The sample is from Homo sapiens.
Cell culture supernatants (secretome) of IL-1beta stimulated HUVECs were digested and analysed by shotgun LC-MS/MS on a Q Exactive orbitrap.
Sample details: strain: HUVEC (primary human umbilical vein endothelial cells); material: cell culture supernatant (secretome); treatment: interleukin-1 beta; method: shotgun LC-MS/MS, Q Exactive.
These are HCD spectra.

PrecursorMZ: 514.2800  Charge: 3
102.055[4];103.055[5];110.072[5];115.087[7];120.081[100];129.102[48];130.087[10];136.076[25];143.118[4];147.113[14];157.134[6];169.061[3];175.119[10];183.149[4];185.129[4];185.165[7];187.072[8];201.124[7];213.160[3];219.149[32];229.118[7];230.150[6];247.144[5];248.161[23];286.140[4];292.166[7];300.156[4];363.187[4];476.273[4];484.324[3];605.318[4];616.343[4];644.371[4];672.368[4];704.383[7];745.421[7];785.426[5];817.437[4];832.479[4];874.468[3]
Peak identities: 147.113 y1; 248.161 y2; 363.187 y3; 476.273 y4; 605.318 y5; 704.383 y6; 832.479 y7; 247.144 b2; 129.102 y1-H2O; 130.087 y1-NH3; 230.150 y2-H2O; 219.149 a2; 169.061 internal EG-H2O; 187.072 internal EG; 201.124 internal VE-CO; 229.118 internal VE; 286.140 internal VEG; 292.166 internal YK; 300.156 internal EGI; 102.055 imm. E; 120.081 imm. F; 136.076 imm. Y
Possible peptides:
- FVEGIYKVEIDTK - 0.99
Mods: none
Bonds covered: 8 of 12
Observed mass: 1539.818 Da